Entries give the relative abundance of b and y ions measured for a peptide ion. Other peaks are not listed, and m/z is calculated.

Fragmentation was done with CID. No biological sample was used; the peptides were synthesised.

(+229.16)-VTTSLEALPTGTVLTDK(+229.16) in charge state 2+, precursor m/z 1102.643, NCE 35
[
329.239/20 "b1"
376.276/170 "y1"
430.286/30 "b2"
491.303/20 "y2"
531.334/40 "b3"
580.840/30 "y9²⁺"
592.350/50 "y3"
618.366/30 "b4"
705.434/80 "y4"
731.450/120 "b5"
793.964/20 "y13²⁺"
804.503/30 "y5"
860.493/240 "b6"
888.004/70 "y15²⁺"
905.551/30 "y6"
931.530/589 "b7"
938.527/20 "y16²⁺"
962.572/60 "y7"
1044.614/889 "b8"
1063.620/60 "y8"
1141.667/40 "b9"
1160.672/999 "y9"
1242.714/40 "b10"
1273.756/170 "y10"
1344.794/150 "y11"
1400.783/30 "b12"
1473.836/100 "y12"
1499.852/10 "b13"
1586.920/70 "y13"
1612.936/10 "b14"
1673.952/50 "y14"
1713.984/30 "b15"
1775.000/30 "y15"
1829.010/70 "b16"
1876.048/60 "y16"
]

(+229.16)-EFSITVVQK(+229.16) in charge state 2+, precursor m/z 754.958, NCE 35
[
359.213/500 "b1"
376.276/500 "y1"
504.334/639 "y2"
506.281/350 "b2"
575.855/130 "y8²⁺"
593.313/589 "b3"
603.403/909 "y3"
702.471/430 "y4"
706.397/509 "b4"
803.519/999 "y5"
807.445/519 "b5"
906.513/579 "b6"
916.603/320 "y6"
1003.635/529 "y7"
1005.582/619 "b7"
1133.640/290 "b8"
1150.703/629 "y8"
]

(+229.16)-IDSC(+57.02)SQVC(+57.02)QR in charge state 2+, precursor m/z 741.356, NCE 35
[
303.178/30 "y2"
343.254/150 "b1"
458.281/799 "b2"
463.208/80 "y3"
545.313/90 "b3"
562.277/80 "y4"
690.335/60 "y5"
705.344/110 "b4"
777.367/90 "y6"
792.376/60 "b5"
920.435/290 "b6"
937.398/80 "y7"
1019.503/360 "b7"
1024.430/999 "y8"
1139.457/390 "y9"
1179.534/100 "b8"
1307.592/110 "b9"
]

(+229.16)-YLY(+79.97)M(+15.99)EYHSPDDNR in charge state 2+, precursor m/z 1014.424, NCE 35
[
289.162/260 "y2"
352.154/30 "y6²⁺"
393.234/160 "b1"
404.189/380 "y3"
506.318/190 "b2"
519.216/60 "y4"
566.736/20 "y9²⁺"
616.269/779 "y5"
640.254/20 "y10²⁺"
703.301/709 "y6"
749.347/190 "b3"
755.320/60 "b9²⁺"
761.769/100 "y11²⁺"
812.833/699 "b10²⁺"
818.311/120 "y12²⁺"
840.359/420 "y7"
870.347/50 "b11²⁺"
896.383/60 "b4"
927.368/220 "b12²⁺"
1003.423/230 "y8"
1025.425/260 "b5"
1132.465/130 "y9"
1188.489/290 "b6"
1279.501/100 "y10"
1325.547/529 "b7"
1412.579/180 "b8"
1509.632/50 "b9"
1522.530/100 "y11"
1624.659/440 "b10"
1635.615/70 "y12"
1739.686/999 "b11"
1853.729/50 "b12"
]

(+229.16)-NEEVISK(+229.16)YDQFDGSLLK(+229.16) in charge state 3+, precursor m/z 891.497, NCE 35
[
344.213/20 "b1"
376.276/110 "y1"
473.256/60 "b2"
489.360/60 "y2"
602.298/80 "b3"
629.874/90 "b7²⁺"
689.476/40 "y4"
701.367/70 "b4"
707.874/20 "y10²⁺"
711.406/50 "b8²⁺"
746.497/400 "y5"
768.919/999 "b9²⁺"
814.451/40 "b5"
832.948/60 "b10²⁺"
861.524/150 "y6"
886.503/20 "y11²⁺"
901.483/20 "b6"
906.483/50 "b11²⁺"
930.019/40 "y12²⁺"
963.996/639 "b12²⁺"
986.561/70 "y13²⁺"
992.507/40 "b13²⁺"
1008.593/50 "y7"
1036.096/150 "y14²⁺"
1092.565/100 "b15²⁺"
1100.617/80 "y15²⁺"
1136.651/200 "y8"
1149.107/110 "b16²⁺"
1165.138/60 "y16²⁺"
1251.678/60 "y9"
1258.741/410 "b7"
1414.742/30 "y10"
1536.831/20 "b9"
1772.000/10 "y11"
]

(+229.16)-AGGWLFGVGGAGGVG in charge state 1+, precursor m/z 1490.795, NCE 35
[
415.250/20 "b3"
474.231/10 "y7"
573.299/270 "y8"
601.330/420 "b4"
630.321/10 "y9"
714.414/549 "b5"
777.389/50 "y10"
861.482/709 "b6"
890.473/50 "y11"
918.503/809 "b7"
1017.572/999 "b8"
1074.593/300 "b9"
1076.552/20 "y12"
1131.615/370 "b10"
1190.595/10 "y14"
1202.652/539 "b11"
1259.673/280 "b12"
1316.695/529 "b13"
1415.763/769 "b14"
]

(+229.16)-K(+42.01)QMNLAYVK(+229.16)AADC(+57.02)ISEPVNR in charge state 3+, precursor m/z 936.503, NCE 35
[
330.191/10 "b3²⁺"
387.212/10 "b4²⁺"
388.230/10 "y3"
400.276/90 "b1"
443.755/40 "b5²⁺"
485.283/270 "y4"
487.740/30 "y8²⁺"
528.334/70 "b2"
560.805/20 "b7²⁺"
580.772/10 "y10²⁺"
614.326/30 "y5"
616.290/20 "y11²⁺"
659.375/70 "b3"
701.358/100 "y6"
773.418/120 "b4"
788.968/829 "b9²⁺"
794.919/90 "y12²⁺"
814.442/70 "y7"
824.486/240 "b10²⁺"
844.454/140 "y13²⁺"
860.005/150 "b11²⁺"
886.502/230 "b5"
917.518/999 "b12²⁺"
925.985/40 "y14²⁺"
957.539/200 "b6"
961.504/70 "y15²⁺"
974.472/559 "y8"
997.534/140 "b13²⁺"
1018.046/40 "y16²⁺"
1054.076/160 "b14²⁺"
1075.067/70 "y17²⁺"
1089.499/160 "y9"
1097.592/90 "b15²⁺"
1120.602/90 "b7"
1140.588/100 "y18²⁺"
1160.536/120 "y10"
1162.113/539 "b16²⁺"
1204.617/150 "y19²⁺"
1210.640/40 "b17²⁺"
1219.671/90 "b8"
1231.574/150 "y11"
1260.174/50 "b18²⁺"
1317.195/140 "b19²⁺"
1588.831/30 "y12"
1687.900/20 "y13"
1719.003/20 "b11"
]

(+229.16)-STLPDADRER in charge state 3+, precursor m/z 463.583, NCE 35
[
175.119/100 "y1"
230.635/260 "y3²⁺"
288.148/10 "y4²⁺"
304.162/30 "y2"
323.667/999 "y5²⁺"
381.180/10 "y6²⁺"
418.250/60 "b2"
429.707/40 "y7²⁺"
531.334/150 "b3"
536.773/10 "y9²⁺"
543.293/40 "b8²⁺"
607.814/280 "b9²⁺"
646.327/10 "y5"
743.414/370 "b5"
929.478/60 "b7"
]

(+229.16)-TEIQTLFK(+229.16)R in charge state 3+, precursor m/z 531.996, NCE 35
[
175.119/156 "y1"
331.218/94 "b1"
340.226/62 "y3²⁺"
396.768/125 "y4²⁺"
447.292/94 "y5²⁺"
460.260/500 "b2"
511.321/406 "y6²⁺"
567.863/749 "y7²⁺"
573.345/343 "b3"
632.385/250 "y8²⁺"
679.445/125 "y3"
701.403/406 "b4"
710.434/999 "b8²⁺"
792.529/31 "y4"
802.451/219 "b5"
893.577/62 "y5"
915.535/62 "b6"
1062.603/31 "b7"
]

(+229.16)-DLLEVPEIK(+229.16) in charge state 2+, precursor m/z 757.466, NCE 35
[
345.197/150 "b1"
376.276/130 "y1"
458.281/160 "b2"
489.360/200 "y2"
571.365/210 "b3"
618.402/20 "y3"
700.408/599 "b4"
715.455/999 "y4"
799.476/619 "b5"
814.524/240 "y5"
943.566/170 "y6"
1025.572/100 "b7"
1056.650/90 "y7"
1138.656/50 "b8"
1169.734/50 "y8"
]

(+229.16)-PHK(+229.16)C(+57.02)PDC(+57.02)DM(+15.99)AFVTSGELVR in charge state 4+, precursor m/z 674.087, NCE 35
[
274.187/20 "y2"
381.211/40 "y7²⁺"
387.271/40 "y3"
398.555/30 "b6³⁺"
411.274/10 "b3²⁺"
430.745/20 "y8²⁺"
464.282/10 "b2"
490.241/150 "b8³⁺"
491.289/40 "b4²⁺"
504.280/30 "y9²⁺"
516.314/60 "y4"
539.815/210 "b5²⁺"
562.932/869 "b10³⁺"
573.336/310 "y5"
597.329/70 "b6²⁺"
611.954/879 "b11³⁺"
613.316/789 "y11²⁺"
644.977/999 "b12³⁺"
660.367/310 "y6"
678.660/30 "b13³⁺"
707.670/130 "b14³⁺"
726.678/40 "b15³⁺"
734.857/50 "b8²⁺"
750.845/10 "y13²⁺"
761.415/669 "y7"
769.692/120 "b16³⁺"
789.708/10 "y18³⁺"
807.386/110 "b17³⁺"
808.375/120 "b9²⁺"
840.409/70 "b18³⁺"
843.894/370 "b10²⁺"
856.885/20 "y15²⁺"
860.484/340 "y8"
917.428/370 "b11²⁺"
966.962/210 "b12²⁺"
1007.552/70 "y9"
1017.486/20 "b13²⁺"
1078.589/20 "y10"
1193.650/10 "b6"
]

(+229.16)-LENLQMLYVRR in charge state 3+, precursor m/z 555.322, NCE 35
[
175.119/155 "y1"
297.180/119 "y4²⁺"
331.220/24 "y2"
343.254/83 "b1"
353.722/178 "y5²⁺"
419.242/107 "y6²⁺"
430.288/83 "y3"
472.297/166 "b2"
483.271/190 "y7²⁺"
539.813/59 "y8²⁺"
586.340/583 "b3"
593.352/285 "y4"
596.835/250 "y9²⁺"
661.356/131 "y10²⁺"
699.424/250 "b4"
706.436/131 "y5"
745.424/999 "b10²⁺"
827.482/345 "b5"
837.476/83 "y6"
958.523/131 "b6"
1071.607/48 "b7"
1234.670/12 "b8"
]

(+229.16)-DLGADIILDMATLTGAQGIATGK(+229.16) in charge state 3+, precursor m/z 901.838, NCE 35
[
345.197/12 "b1"
359.737/12 "y5²⁺"
376.276/350 "y1"
433.297/787 "y2"
458.281/12 "b2"
515.303/37 "b3"
516.306/50 "y9²⁺"
534.345/775 "y3"
566.830/37 "y10²⁺"
586.340/62 "b4"
605.382/999 "y4"
623.372/25 "y11²⁺"
673.896/25 "y12²⁺"
701.367/125 "b5"
709.414/25 "y13²⁺"
718.466/212 "y5"
774.935/87 "y14²⁺"
775.488/887 "y6"
814.451/237 "b6"
832.448/37 "y15²⁺"
888.990/25 "y16²⁺"
927.535/300 "b7"
945.532/12 "y17²⁺"
974.583/150 "y8"
1002.074/37 "y18²⁺"
1031.605/425 "y9"
1040.619/200 "b8"
1059.588/37 "y19²⁺"
1132.652/287 "y10"
1155.646/437 "b9"
1245.736/37 "y11"
1286.686/150 "b10"
1346.784/25 "y12"
1357.724/262 "b11"
1458.771/150 "b12"
1571.855/462 "b13"
1672.903/175 "b14"
1729.924/25 "b15"
1800.961/50 "b16"
]